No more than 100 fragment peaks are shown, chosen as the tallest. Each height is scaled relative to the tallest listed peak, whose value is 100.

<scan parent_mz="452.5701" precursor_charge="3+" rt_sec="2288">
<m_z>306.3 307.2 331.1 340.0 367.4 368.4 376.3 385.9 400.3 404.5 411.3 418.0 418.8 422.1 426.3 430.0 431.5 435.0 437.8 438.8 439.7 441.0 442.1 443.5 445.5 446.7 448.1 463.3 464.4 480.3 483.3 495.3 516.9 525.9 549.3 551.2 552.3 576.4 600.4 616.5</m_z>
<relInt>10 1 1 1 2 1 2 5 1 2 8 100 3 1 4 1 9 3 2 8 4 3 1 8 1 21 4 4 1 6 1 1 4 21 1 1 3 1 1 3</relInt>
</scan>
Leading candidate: [+229.1629]-HLPTEQDMR
P(correct): 0.95
Modifications: a TMT 6/10/11-plex tag on the N-terminus
Formula: C54[13C]4H95N16[15N]O18S
Error: +1.4 ppm
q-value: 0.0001
Source protein: FAD-dependent oxidoreductase domain-containing protein 2 (Foxred2, Q3USW5)
Protein positions: 528-536
Organism: Mus musculus
Observed mass: 1354.688 Da
Peaks accounted for: {"y2": 306.3, "b1": 367.4, "y7 2+": 438.8, "precursor-H2O 3+": 446.7, "b2": 480.3, "b7 2+": 525.9}

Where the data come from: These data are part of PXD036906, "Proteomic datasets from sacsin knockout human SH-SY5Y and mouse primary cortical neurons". Biological source: Mus musculus. The digesting enzyme was trypsin. Fragmentation was done with CID. Low-resolution MS/MS; allow 0.5 m/z on fragment masses.